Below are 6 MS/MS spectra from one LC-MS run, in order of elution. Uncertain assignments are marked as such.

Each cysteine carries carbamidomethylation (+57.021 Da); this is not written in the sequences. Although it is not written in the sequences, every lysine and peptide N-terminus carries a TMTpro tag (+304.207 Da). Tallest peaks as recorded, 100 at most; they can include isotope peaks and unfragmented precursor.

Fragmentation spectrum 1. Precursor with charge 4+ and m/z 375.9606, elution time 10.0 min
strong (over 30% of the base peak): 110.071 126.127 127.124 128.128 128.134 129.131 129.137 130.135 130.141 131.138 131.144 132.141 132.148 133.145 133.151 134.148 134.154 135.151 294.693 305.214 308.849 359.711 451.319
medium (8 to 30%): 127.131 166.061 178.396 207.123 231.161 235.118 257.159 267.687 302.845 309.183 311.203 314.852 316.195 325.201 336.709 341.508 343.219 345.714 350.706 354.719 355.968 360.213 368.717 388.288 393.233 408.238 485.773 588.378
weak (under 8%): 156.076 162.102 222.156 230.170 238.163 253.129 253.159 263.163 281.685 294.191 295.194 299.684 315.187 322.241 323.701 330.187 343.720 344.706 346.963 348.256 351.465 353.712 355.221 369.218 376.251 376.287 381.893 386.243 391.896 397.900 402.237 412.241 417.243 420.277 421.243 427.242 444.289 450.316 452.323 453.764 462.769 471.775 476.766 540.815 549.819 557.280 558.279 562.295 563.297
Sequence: RTSS(ph)PHK (confidence 80%) / RTS(ph)SPHK (confidence 15%)
Localization is not certain.
Annotated peaks for the first candidate: 110.071 -> immonium H; 126.127 -> tag reporter; 127.124 -> tag reporter; 127.131 -> tag reporter; 128.128 -> tag reporter; 128.134 -> tag reporter; 129.131 -> tag reporter; 129.137 -> tag reporter; 130.135 -> tag reporter; 130.141 -> tag reporter; 131.138 -> tag reporter; 131.144 -> tag reporter; 132.141 -> tag reporter; 132.148 -> tag reporter; 133.145 -> tag reporter; 133.151 -> tag reporter; 134.148 -> tag reporter; 134.154 -> tag reporter; 135.151 -> tag reporter; 231.161 -> b1^2; 281.685 -> b2^2; 294.693 -> y2^2; 295.194 -> y2^2 M+1; 305.214 -> tag ion; 316.195 -> b3-18^2; 325.201 -> b3^2; 343.219 -> y3^2; 343.720 -> y3^2 M+1; 351.465 -> prec-98^4; 359.711 -> b4-98^2; 360.213 -> b4-98^2 M+1; 408.238 -> b5-98^2; 421.243 -> y5-98^2; 451.319 -> y1; 452.323 -> y1 M+1; 476.766 -> b6-98^2; 588.378 -> y2

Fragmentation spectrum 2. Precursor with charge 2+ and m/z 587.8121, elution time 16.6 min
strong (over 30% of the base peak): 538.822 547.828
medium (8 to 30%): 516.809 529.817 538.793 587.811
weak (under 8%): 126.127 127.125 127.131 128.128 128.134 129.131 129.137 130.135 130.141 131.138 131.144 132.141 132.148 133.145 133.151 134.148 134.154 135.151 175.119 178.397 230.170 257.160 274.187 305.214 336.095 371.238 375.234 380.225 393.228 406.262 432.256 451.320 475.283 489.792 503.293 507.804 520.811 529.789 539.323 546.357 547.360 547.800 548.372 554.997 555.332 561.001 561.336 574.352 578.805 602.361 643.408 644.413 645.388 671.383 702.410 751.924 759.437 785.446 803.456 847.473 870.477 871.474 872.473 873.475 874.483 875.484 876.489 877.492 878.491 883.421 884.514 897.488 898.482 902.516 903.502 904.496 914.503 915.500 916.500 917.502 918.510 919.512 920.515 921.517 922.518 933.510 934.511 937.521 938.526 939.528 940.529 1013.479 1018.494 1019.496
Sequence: TS(ph)VAGTVR (confidence 99%)
Theoretical neutral mass: 1173.6079 Da
Precursor mass error: +1.4 ppm
Matched intensity: 57%
Annotated peaks: 126.127 -> tag reporter; 127.125 -> tag reporter; 127.131 -> tag reporter; 128.128 -> tag reporter; 128.134 -> tag reporter; 129.131 -> tag reporter; 129.137 -> tag reporter; 130.135 -> tag reporter; 130.141 -> tag reporter; 131.138 -> tag reporter; 131.144 -> tag reporter; 132.141 -> tag reporter; 132.148 -> tag reporter; 133.145 -> tag reporter; 133.151 -> tag reporter; 134.148 -> tag reporter; 134.154 -> tag reporter; 135.151 -> tag reporter; 175.119 -> y1; 257.160 -> y2-17; 274.187 -> y2; 305.214 -> tag ion; 375.234 -> y3; 406.262 -> b1; 432.256 -> y4; 475.283 -> b2-98; 503.293 -> y5; 538.822 -> prec-98^2; 539.323 -> prec-98^2 M+1; 574.352 -> b3-98; 578.805 -> prec-18^2; 587.811 -> prec^2; 602.361 -> y6; 645.388 -> b4-98; 671.383 -> y7-98; 702.410 -> b5-98; 803.456 -> b6-98; 883.421 -> b6-18

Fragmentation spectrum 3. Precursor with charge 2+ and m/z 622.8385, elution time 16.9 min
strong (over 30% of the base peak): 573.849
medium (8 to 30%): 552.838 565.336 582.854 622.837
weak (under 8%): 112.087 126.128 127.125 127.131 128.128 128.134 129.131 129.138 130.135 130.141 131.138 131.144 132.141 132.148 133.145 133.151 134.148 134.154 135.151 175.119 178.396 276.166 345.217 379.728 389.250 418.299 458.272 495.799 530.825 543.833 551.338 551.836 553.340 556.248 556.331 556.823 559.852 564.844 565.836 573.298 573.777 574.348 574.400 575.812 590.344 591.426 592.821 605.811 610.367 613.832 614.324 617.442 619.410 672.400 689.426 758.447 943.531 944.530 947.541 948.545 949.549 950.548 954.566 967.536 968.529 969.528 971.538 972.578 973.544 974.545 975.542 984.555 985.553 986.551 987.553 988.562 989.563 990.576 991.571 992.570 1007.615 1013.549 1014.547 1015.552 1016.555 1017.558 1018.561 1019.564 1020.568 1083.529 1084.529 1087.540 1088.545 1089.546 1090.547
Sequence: LRDS(ph)ITR (confidence 95%)
Theoretical neutral mass: 1243.6610 Da
Precursor mass error: +1.1 ppm
Matched intensity: 62%
Annotated peaks: 112.087 -> immonium R-17; 126.128 -> tag reporter; 127.125 -> tag reporter; 127.131 -> tag reporter; 128.128 -> tag reporter; 128.134 -> tag reporter; 129.131 -> tag reporter; 129.138 -> tag reporter; 130.135 -> tag reporter; 130.141 -> tag reporter; 131.138 -> tag reporter; 131.144 -> tag reporter; 132.141 -> tag reporter; 132.148 -> tag reporter; 133.145 -> tag reporter; 133.151 -> tag reporter; 134.148 -> tag reporter; 134.154 -> tag reporter; 135.151 -> tag reporter; 175.119 -> y1; 276.166 -> y2; 379.728 -> b4-98^2; 389.250 -> y3; 418.299 -> b1; 458.272 -> y4-98; 556.248 -> y4; 573.298 -> y5-98; 573.849 -> prec-98^2; 574.348 -> prec-98^2 M+1; 574.400 -> b2; 613.832 -> prec-18^2; 614.324 -> prec-17^2; 622.837 -> prec^2; 672.400 -> b3-17; 689.426 -> b3; 758.447 -> b4-98; 972.578 -> b6-98

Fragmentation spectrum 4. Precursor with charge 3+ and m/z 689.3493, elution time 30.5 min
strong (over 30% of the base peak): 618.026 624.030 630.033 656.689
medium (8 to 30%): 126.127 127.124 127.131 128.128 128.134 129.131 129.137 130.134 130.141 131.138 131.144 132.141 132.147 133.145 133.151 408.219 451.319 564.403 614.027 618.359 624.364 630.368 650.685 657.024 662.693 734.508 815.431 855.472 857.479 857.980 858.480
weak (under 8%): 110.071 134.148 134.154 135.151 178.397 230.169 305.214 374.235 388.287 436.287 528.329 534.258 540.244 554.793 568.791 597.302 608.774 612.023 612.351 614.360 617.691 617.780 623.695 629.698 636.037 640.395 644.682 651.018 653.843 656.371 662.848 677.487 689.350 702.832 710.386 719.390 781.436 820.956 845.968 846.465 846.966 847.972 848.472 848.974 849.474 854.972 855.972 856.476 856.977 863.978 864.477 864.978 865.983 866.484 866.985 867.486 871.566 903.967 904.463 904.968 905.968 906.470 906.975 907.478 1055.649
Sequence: S(ph)RESS(ph)PSHGLLK (confidence 65%) / S(ph)RES(ph)SPSHGLLK (confidence 25%) / SRES(ph)S(ph)PSHGLLK (confidence 5%)
Localization is not certain.
Annotated peaks for the first candidate: 110.071 -> immonium H; 126.127 -> tag reporter; 127.124 -> tag reporter; 127.131 -> tag reporter; 128.128 -> tag reporter; 128.134 -> tag reporter; 129.131 -> tag reporter; 129.137 -> tag reporter; 130.134 -> tag reporter; 130.141 -> tag reporter; 131.138 -> tag reporter; 131.144 -> tag reporter; 132.141 -> tag reporter; 132.147 -> tag reporter; 133.145 -> tag reporter; 133.151 -> tag reporter; 134.148 -> tag reporter; 134.154 -> tag reporter; 135.151 -> tag reporter; 305.214 -> tag ion; 436.287 -> y5^2; 451.319 -> y1; 528.329 -> y7^2; 564.403 -> y2; 617.780 -> b8-98^2; 656.689 -> prec-98^3; 657.024 -> prec-98^3 M+1; 677.487 -> y3; 689.350 -> prec^3; 702.832 -> b10-98^2; 734.508 -> y4; 871.566 -> y5; 1055.649 -> y7

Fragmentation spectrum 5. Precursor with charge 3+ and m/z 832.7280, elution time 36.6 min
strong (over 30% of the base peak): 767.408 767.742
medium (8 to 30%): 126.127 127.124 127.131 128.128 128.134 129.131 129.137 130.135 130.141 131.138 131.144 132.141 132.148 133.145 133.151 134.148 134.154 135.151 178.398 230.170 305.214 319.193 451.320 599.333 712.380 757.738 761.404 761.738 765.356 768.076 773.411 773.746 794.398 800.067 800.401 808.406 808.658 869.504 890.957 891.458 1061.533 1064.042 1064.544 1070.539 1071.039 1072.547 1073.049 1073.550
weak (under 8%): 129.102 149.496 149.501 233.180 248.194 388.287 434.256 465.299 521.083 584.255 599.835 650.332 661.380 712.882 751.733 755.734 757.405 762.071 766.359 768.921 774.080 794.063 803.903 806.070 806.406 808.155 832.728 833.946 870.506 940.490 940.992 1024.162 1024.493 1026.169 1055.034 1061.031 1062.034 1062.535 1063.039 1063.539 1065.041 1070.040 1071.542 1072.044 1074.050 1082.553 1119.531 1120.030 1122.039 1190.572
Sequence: SSSSS(ph)QES(ph)LNRPFSSK (confidence 55%) / SSSS(ph)SQES(ph)LNRPFSSK (confidence 25%)
Localization is not certain.
Annotated peaks for the first candidate: 126.127 -> tag reporter; 127.124 -> tag reporter; 127.131 -> tag reporter; 128.128 -> tag reporter; 128.134 -> tag reporter; 129.131 -> tag reporter; 129.137 -> tag reporter; 130.135 -> tag reporter; 130.141 -> tag reporter; 131.138 -> tag reporter; 131.144 -> tag reporter; 132.141 -> tag reporter; 132.148 -> tag reporter; 133.145 -> tag reporter; 133.151 -> tag reporter; 134.148 -> tag reporter; 134.154 -> tag reporter; 135.151 -> tag reporter; 305.214 -> tag ion; 451.320 -> y1; 661.380 -> y9-98^2; 765.356 -> b11-98^2; 800.067 -> prec-98^3; 800.401 -> prec-98^3 M+1; 832.728 -> prec^3; 869.504 -> y5; 870.506 -> y5 M+1

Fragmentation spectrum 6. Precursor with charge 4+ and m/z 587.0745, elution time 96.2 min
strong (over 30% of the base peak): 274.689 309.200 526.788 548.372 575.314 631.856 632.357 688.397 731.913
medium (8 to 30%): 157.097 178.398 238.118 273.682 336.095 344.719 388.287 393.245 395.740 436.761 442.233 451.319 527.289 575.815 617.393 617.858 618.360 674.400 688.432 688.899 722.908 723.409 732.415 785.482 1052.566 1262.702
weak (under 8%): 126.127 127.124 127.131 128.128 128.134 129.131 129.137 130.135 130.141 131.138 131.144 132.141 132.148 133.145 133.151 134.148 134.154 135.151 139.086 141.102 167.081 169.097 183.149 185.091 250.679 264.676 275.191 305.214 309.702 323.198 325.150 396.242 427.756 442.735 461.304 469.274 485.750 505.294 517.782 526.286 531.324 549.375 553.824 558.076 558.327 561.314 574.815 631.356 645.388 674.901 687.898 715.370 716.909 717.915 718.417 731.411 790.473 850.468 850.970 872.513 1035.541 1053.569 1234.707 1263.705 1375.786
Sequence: RTLDFDPLLSPAS(ph)PK (confidence 99%)
Theoretical neutral mass: 2344.2689 Da
Precursor mass error: -0.0 ppm
Matched intensity: 83%
Annotated peaks: 126.127 -> tag reporter; 127.124 -> tag reporter; 127.131 -> tag reporter; 128.128 -> tag reporter; 128.134 -> tag reporter; 129.131 -> tag reporter; 129.137 -> tag reporter; 130.135 -> tag reporter; 130.141 -> tag reporter; 131.138 -> tag reporter; 131.144 -> tag reporter; 132.141 -> tag reporter; 132.148 -> tag reporter; 133.145 -> tag reporter; 133.151 -> tag reporter; 134.148 -> tag reporter; 134.154 -> tag reporter; 135.151 -> tag reporter; 141.102 -> int(PA-28); 157.097 -> int(SP-28); 167.081 -> int(SP-18); 169.097 -> int(PA); 185.091 -> int(SP); 274.689 -> y2^2; 275.191 -> y2^2 M+1; 305.214 -> tag ion; 309.200 -> y3-98^2; 309.702 -> y3-98^2 M+1; 336.095 -> int(PAS(ph)); 344.719 -> y4-98^2; 393.245 -> y5-98^2; 395.740 -> b4^2; 396.242 -> b4^2 M+1; 436.761 -> y6-98^2; 442.233 -> y5^2; 442.735 -> y5^2 M+1; 451.319 -> y1; 469.274 -> b5^2; 485.750 -> y6^2; 517.782 -> b6-18^2; 526.788 -> b6^2; 527.289 -> b6^2 M+1; 548.372 -> y2; 549.375 -> y2 M+1; 575.314 -> b7^2; 575.815 -> b7^2 M+1; 617.393 -> y3-98; 631.856 -> b8^2; 632.357 -> b8^2 M+1; 688.397 -> b9^2; 688.432 -> y4-98; 688.899 -> b9^2 M+1; 715.370 -> y3; 722.908 -> b10-18^2; 723.409 -> b10-18^2 M+1; 731.913 -> b10^2; 732.415 -> b10^2 M+1; 785.482 -> y5-98; 790.473 -> b4; 850.468 -> b13-98^2; 850.970 -> b13-98^2 M+1; 872.513 -> y6-98; 1035.541 -> b6-17; 1052.566 -> b6; 1053.569 -> b6 M+1; 1234.707 -> a8; 1262.702 -> b8; 1263.705 -> b8 M+1; 1375.786 -> b9

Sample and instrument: The analysed material came from Homo sapiens. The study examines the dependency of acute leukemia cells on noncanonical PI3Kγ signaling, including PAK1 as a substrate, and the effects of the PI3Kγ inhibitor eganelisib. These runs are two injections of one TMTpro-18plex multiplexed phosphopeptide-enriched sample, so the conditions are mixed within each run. Conditions of this sample: extract: phosphopeptide enrichment (Fe-NTA). The proteins were cleaved with trypsin. Which instrument and fragmentation? Orbitrap Fusion Lumos and HCD.